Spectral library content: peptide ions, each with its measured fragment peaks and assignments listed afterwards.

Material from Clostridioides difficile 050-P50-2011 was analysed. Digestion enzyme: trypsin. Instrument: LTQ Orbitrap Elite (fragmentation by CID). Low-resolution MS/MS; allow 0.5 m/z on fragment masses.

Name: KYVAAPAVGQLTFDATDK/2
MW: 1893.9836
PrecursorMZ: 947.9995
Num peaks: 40
373.26 9 b(3)-H2O+
434.23 8 y(4)+
462.28 9 b(4)+
505.21 6 a(5)+
533.28 45 b(5)+
534.41 9 b(5)+ isotope
682.10 8 y(13)++
797.52 6 y(7)+
800.49 15 b(8)+
801.50 9 b(8)+ isotope
828.32 6
853.09 6
882.48 6
884.96 9
902.79 7
906.95 8
910.65 8 y(8)+
911.57 6
930.40 12
931.21 8
939.12 7 p-H2O++
1095.51 35 y(10)+
1096.53 12 y(10)+ isotope
1098.70 9 b(11)+
1165.11 6
1194.58 6 y(11)+
1195.56 7
1265.67 6 y(12)+
1346.77 6 b(13)+
1362.70 100 y(13)+
1363.68 86 y(13)+ isotope
1364.76 24
1433.74 16 y(14)+
1434.71 13 y(14)+ isotope
1462.77 9
1504.75 15 y(15)+
1505.89 8 y(15)+ isotope
1506.75 7
1603.76 6 y(16)+
1604.89 5 y(16)+ isotope
How sure: 99%

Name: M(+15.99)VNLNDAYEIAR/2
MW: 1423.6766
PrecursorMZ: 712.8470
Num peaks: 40
359.28 13 y(3)+
474.29 23 b(4)+
488.31 18 y(4)+
513.08 11
589.78 11
593.64 11
608.42 11
618.39 11
638.57 11
644.29 15
645.63 14
646.60 17
651.43 29 y(5)+
660.90 12
662.38 22
663.61 13
666.43 12
672.50 19
681.13 32
682.19 16
683.54 13
685.66 14
686.56 19
691.69 15
695.13 100
696.06 47
700.40 16
703.67 76 p-H2O++
704.54 56
722.51 13 y(6)+
762.49 19
780.60 12
837.62 27 y(7)+
951.54 62 y(8)+
952.52 21 y(8)+ isotope
1064.68 31 y(9)+
1065.61 12 y(9)+ isotope
1162.64 13 b(10)-NH3+
1178.69 59 y(10)+
1179.68 41
How sure: 99%

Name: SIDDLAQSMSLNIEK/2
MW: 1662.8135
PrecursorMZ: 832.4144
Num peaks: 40
276.11 12 y(2)+
413.12 14 b(4)-H2O+
503.23 45 y(4)+
516.22 11 a(5)+
526.25 29 b(5)-H2O+
544.31 12 b(5)+
597.31 25 b(6)-H2O+
616.40 27 y(5)+
703.31 70 y(6)+
704.38 17 y(6)+ isotope
743.47 26 b(7)+
767.05 13
794.66 12
796.62 17
799.59 12
811.28 17
814.70 53
815.58 13
816.54 17 y(7)-H2O+
921.45 100 y(8)+
922.44 33 y(8)+ isotope
943.46 17 b(9)-H2O+
960.09 11
961.53 13 b(9)+
962.44 14
1031.56 22 b(10)-NH3+ or y(9)-H2O+
1032.52 12
1033.64 21
1041.41 12
1048.34 12 b(10)+
1049.55 79 y(9)+
1050.57 24 y(9)+ isotope
1103.63 12 y(10)-NH3+
1120.66 87 y(10)+
1121.57 32 y(10)+ isotope
1275.68 14 b(12)+
1370.70 11 b(13)-H2O+
1388.71 27 b(13)+
1389.71 12 b(13)+ isotope
1517.82 11 b(14)+
How sure: 99%